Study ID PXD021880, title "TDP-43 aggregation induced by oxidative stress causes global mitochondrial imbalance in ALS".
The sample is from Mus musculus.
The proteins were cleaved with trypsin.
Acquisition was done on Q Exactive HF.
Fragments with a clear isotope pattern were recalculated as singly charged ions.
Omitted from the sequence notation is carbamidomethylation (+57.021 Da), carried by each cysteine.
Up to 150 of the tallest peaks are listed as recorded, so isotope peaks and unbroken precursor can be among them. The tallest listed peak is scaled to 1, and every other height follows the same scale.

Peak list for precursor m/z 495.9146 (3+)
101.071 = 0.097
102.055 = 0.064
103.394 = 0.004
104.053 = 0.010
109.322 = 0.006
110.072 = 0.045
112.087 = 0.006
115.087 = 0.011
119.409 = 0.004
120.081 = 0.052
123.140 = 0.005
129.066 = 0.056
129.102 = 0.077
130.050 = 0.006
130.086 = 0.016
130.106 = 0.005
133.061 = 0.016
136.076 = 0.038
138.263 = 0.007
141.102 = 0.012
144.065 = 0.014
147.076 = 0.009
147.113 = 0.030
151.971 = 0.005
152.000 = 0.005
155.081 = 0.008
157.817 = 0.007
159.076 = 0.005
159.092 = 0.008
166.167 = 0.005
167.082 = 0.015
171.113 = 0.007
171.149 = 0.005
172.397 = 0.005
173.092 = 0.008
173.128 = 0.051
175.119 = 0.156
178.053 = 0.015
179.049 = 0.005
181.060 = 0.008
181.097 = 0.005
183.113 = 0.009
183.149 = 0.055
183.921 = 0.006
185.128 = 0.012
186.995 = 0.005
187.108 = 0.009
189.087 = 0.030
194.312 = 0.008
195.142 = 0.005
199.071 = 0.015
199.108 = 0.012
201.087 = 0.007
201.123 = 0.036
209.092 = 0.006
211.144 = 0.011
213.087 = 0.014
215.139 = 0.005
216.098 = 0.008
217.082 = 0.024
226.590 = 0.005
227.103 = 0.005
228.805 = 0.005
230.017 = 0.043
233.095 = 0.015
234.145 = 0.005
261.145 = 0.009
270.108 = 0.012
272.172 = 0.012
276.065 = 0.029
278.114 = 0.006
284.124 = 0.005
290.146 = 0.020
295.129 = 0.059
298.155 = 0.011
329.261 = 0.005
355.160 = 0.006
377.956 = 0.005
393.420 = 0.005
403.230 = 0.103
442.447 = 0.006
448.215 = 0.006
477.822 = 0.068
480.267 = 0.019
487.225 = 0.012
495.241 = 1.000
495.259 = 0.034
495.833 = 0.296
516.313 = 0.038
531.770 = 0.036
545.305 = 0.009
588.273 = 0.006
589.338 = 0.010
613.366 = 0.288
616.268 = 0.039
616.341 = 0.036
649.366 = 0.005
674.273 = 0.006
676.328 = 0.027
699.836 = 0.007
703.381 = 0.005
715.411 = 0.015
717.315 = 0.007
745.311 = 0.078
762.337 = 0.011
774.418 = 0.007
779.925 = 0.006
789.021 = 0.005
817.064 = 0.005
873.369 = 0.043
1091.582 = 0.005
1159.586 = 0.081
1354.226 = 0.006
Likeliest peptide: AGSRDEEQPLLDR (prob. 0.99)
Elemental formula: C60H100N20O24
Explained intensity: 27%
Cleavages seen: 10 of 12
Protein match: SUN domain-containing protein 1 (Sun1, Q9D666)
Residues the ladder does not order: A1-G2, R4-D5
Marked peaks: y5 at 613.366 | y1 at 175.119 | y3 at 403.230 | a2 at 101.071 | b7 at 745.311 | immonium E at 102.055 | b2 at 129.066 | b8 at 873.369 | b6 at 616.268 | y4 at 516.313 | y2 at 290.146 | b5 at 487.225 | b3 at 216.098 | a7 at 717.315 | a6 at 588.273 | int(EQP) at 355.160 | immonium R-NH3 at 112.087